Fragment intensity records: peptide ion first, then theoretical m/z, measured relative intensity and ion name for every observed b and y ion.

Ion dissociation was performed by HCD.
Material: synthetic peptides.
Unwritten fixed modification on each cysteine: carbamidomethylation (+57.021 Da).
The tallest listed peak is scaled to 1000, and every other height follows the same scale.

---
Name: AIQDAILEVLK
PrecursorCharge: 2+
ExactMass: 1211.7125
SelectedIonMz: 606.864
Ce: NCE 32
mass: [147.113, 185.128, 260.197, 313.187, 359.265, 428.214, 488.308, 499.251, 514.803, 601.392, 612.335, 714.476, 725.419, 785.513, 900.540, 1028.599]
I: [310, 609, 471, 161, 345, 241, 460, 172, 103, 1000, 57, 425, 23, 414, 862, 655]
ion: ["y1", "b2", "y2", "b3", "y3", "b4", "y4", "b5", "y9++", "y5", "b6", "y6", "b7", "y7", "y8", "y9"]

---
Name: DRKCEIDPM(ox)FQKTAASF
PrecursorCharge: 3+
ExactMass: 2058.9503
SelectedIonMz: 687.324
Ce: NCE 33
mass: [166.086, 253.118, 272.135, 280.634, 324.155, 345.155, 400.230, 401.697, 459.211, 496.240, 507.737, 523.752, 560.261, 572.279, 581.255, 624.335, 654.789, 689.304, 718.818, 750.856, 752.394, 782.866, 802.388, 833.390, 868.908, 904.427, 917.415, 947.943, 1014.467, 1046.498, 1143.550, 1161.503]
I: [1000, 750, 60, 20, 40, 70, 50, 200, 480, 10, 80, 20, 40, 240, 130, 130, 50, 200, 70, 10, 50, 20, 230, 30, 20, 50, 980, 20, 10, 20, 40, 20]
ion: ["y1", "y2", "b2", "b4++", "y3", "b5++", "b3", "b6++", "b7++", "y5", "b8++", "y9++", "b4", "y10++", "b9++", "y6", "b10++", "b5", "b11++", "y13++", "y7", "b12++", "b6", "b13++", "b14++", "b15++", "b7", "b16++", "b8", "y9", "y10", "b9"]

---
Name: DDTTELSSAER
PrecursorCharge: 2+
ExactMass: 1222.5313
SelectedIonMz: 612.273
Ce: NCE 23
mass: [175.119, 231.061, 304.162, 332.109, 375.199, 433.157, 446.722, 462.231, 497.246, 549.263, 562.199, 662.347, 675.283, 762.315, 791.389, 892.437, 993.485, 1049.427]
I: [50, 220, 70, 220, 100, 80, 70, 350, 220, 1000, 220, 900, 200, 70, 660, 490, 130, 20]
ion: ["y1", "b2", "y2", "b3", "y3", "b4", "y8++", "y4", "y9++", "y5", "b5", "y6", "b6", "b7", "y7", "y8", "y9", "b10"]

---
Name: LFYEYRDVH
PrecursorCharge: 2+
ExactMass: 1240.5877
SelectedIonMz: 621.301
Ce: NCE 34
mass: [156.077, 255.145, 261.160, 345.172, 370.172, 424.223, 491.225, 526.273, 564.759, 689.337, 818.379, 981.442, 987.457, 1086.526, 1128.511]
I: [1000, 240, 230, 40, 20, 30, 160, 60, 120, 270, 310, 640, 280, 50, 170]
ion: ["y1", "y2", "b2", "y5++", "y3", "b3", "y7++", "y4", "y8++", "y5", "y6", "y7", "b7", "b8", "y8"]

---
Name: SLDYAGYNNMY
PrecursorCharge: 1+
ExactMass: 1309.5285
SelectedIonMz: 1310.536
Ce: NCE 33
mass: [182.081, 201.123, 313.122, 316.150, 479.214, 541.208, 550.251, 607.272, 770.336, 832.329, 884.378, 998.421, 1129.462]
I: [30, 230, 180, 1000, 220, 90, 270, 370, 220, 40, 120, 100, 60]
ion: ["y1", "b2", "y2", "b3", "b4", "y4", "b5", "b6", "b7", "y7", "b8", "b9", "b10"]

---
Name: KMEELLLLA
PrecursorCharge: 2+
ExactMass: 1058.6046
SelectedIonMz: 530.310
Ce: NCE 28
mass: [203.139, 316.223, 372.702, 429.244, 485.786, 631.312, 744.396, 857.480, 970.564]
I: [320, 20, 50, 70, 10, 80, 430, 1000, 60]
ion: ["y2", "y3", "b6++", "b7++", "b8++", "b5", "b6", "b7", "b8"]

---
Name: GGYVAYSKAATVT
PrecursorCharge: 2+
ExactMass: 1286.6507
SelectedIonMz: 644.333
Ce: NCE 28
mass: [120.066, 219.134, 278.114, 320.182, 377.182, 391.219, 448.219, 449.227, 462.256, 484.745, 505.779, 535.269, 584.803, 587.311, 590.351, 611.282, 677.383, 698.314, 826.409, 840.446, 897.446, 911.483, 968.484, 1010.552, 1069.531, 1168.600]
I: [210, 240, 1000, 30, 360, 10, 290, 50, 10, 20, 10, 90, 20, 90, 100, 90, 230, 50, 20, 340, 50, 400, 130, 60, 230, 30]
ion: ["y1", "y2", "b3", "y3", "b4", "y4", "b5", "b9++", "y5", "b10++", "y10++", "b11++", "b12++", "y11++", "y6", "b6", "y7", "b7", "b8", "y8", "b9", "y9", "b10", "y10", "b11", "b12"]

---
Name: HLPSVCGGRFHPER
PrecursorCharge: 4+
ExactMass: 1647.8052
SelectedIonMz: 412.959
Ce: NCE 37
mass: [175.119, 201.111, 251.150, 269.640, 304.162, 401.214, 435.235, 449.736, 478.246, 534.303, 538.273, 556.277, 558.262, 607.796, 651.312, 685.342, 699.838]
I: [580, 130, 1000, 20, 150, 490, 190, 20, 250, 20, 150, 30, 410, 110, 370, 120, 30]
ion: ["y1", "y3++", "b2", "y4++", "y2", "y3", "b4", "y7++", "y8++", "b5", "y4", "b10++", "y9++", "y10++", "y11++", "y5", "y12++"]

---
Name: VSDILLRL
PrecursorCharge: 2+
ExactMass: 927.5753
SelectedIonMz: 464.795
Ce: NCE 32
mass: [132.102, 187.108, 288.203, 302.135, 401.287, 415.219, 514.371, 627.455, 641.387, 742.482, 829.514]
I: [70, 180, 90, 190, 250, 20, 530, 430, 20, 740, 1000]
ion: ["y1", "b2", "y2", "b3", "y3", "b4", "y4", "y5", "b6", "y6", "y7"]

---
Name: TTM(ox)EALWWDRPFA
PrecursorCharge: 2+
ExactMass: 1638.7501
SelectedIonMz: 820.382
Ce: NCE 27
mass: [203.103, 334.176, 479.181, 490.277, 550.218, 605.304, 663.302, 719.335, 791.383, 977.463, 1090.547, 1161.584, 1290.627, 1306.589, 1437.662]
I: [80, 190, 160, 220, 270, 330, 220, 140, 980, 1000, 520, 330, 150, 190, 90]
ion: ["b2", "y3", "b4", "y4", "b5", "y5", "b6", "y11++", "y6", "y7", "y8", "y9", "y10", "b10", "y11"]

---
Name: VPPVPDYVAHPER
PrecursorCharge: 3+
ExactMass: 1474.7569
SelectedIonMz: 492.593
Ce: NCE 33
mass: [175.119, 197.128, 269.640, 294.181, 305.159, 354.693, 393.250, 401.214, 436.225, 490.302, 493.738, 538.273, 542.265, 591.799, 609.310, 640.325, 688.852, 708.379, 768.393, 871.442, 986.469, 1083.522]
I: [80, 390, 50, 90, 30, 10, 10, 350, 120, 20, 40, 190, 1000, 70, 260, 80, 70, 80, 30, 100, 60, 330]
ion: ["y1", "b2", "y4++", "b3", "y5++", "y6++", "b4", "y3", "y7++", "b5", "y8++", "y4", "y9++", "y10++", "y5", "y11++", "y12++", "y6", "b7", "y7", "y8", "y9"]

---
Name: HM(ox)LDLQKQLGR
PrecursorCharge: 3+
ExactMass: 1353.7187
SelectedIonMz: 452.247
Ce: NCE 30
mass: [175.119, 232.140, 285.102, 301.193, 313.652, 345.224, 365.222, 421.764, 473.283, 479.277, 513.213, 535.819, 562.300, 601.378, 609.337, 626.297, 729.437, 754.355, 957.548]
I: [440, 250, 200, 160, 20, 530, 30, 200, 1000, 40, 510, 130, 240, 680, 140, 290, 120, 160, 30]
ion: ["y1", "y2", "b2", "y5++", "b5++", "y3", "y6++", "y7++", "y4", "y8++", "b4", "y9++", "b9++", "y5", "y10++", "b5", "y6", "b6", "y8"]

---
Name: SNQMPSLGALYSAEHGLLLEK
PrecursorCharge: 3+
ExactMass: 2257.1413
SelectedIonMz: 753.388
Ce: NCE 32
mass: [147.113, 202.082, 276.155, 330.141, 389.239, 461.181, 502.324, 630.335, 672.429, 686.877, 750.906, 807.448, 809.488, 850.965, 899.491, 938.531, 965.011, 1009.568, 1056.525, 1096.600, 1259.663, 1372.747, 1443.784, 1500.806]
I: [150, 250, 140, 860, 110, 150, 50, 50, 160, 30, 180, 170, 160, 80, 1000, 90, 220, 90, 50, 370, 370, 170, 50, 160]
ion: ["y1", "b2", "y2", "b3", "y3", "b4", "y4", "y11++", "y6", "y12++", "y14++", "y15++", "y7", "y16++", "y17++", "y8", "y18++", "y9", "b20++", "y10", "y11", "y12", "y13", "y14"]